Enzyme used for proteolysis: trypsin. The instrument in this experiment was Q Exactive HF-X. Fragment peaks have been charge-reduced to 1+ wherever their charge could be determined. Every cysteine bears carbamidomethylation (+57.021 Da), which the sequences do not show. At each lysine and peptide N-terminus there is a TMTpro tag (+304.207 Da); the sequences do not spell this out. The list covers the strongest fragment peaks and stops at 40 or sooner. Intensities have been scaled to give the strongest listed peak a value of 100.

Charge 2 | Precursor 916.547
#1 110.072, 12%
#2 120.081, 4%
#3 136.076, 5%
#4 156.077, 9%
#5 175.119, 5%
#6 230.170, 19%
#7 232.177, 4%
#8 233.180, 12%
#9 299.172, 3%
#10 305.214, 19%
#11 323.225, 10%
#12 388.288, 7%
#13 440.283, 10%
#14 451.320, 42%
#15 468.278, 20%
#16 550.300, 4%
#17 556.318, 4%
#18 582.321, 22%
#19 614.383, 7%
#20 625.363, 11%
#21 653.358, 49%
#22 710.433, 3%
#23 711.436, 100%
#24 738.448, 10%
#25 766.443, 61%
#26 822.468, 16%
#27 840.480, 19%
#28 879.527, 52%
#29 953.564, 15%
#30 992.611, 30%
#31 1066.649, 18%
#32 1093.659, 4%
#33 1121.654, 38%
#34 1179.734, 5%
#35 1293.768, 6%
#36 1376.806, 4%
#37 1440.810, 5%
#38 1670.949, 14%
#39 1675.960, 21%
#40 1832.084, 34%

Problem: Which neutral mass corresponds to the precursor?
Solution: 1831.079 Da, calculated as (m/z − 1.00728) × 2.

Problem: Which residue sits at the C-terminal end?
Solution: Lysine (K).

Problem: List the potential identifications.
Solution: YNAILLEPYK - near certain, 99%

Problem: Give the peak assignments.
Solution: y1 (451.320); y2 (614.383); y3 (711.436); y4 (840.480); y5 (953.564); y6 (1066.649); y7 (1179.734); b1 (468.278); b2 (582.321); b3 (653.358); b4 (766.443); b5 (879.527); b6 (992.611); b7 (1121.654); y4-H2O (822.468); a1 (440.283); a3 (625.363); a4 (738.448); a7 (1093.659); parent (1832.084); internal NAI (299.172); imm. Y (136.076); whole tag (305.214)

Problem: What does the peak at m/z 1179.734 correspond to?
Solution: Ion: y7. m/z: 1179.734. Corresponds to the last 7 residues (ILLEPYK), charge 1+.

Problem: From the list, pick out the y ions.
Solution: y1, y2, y3, y4, y5, y6 and y7.

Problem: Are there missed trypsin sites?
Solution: No, none.

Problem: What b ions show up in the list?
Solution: b1, b2, b3, b4, b5, b6 and b7.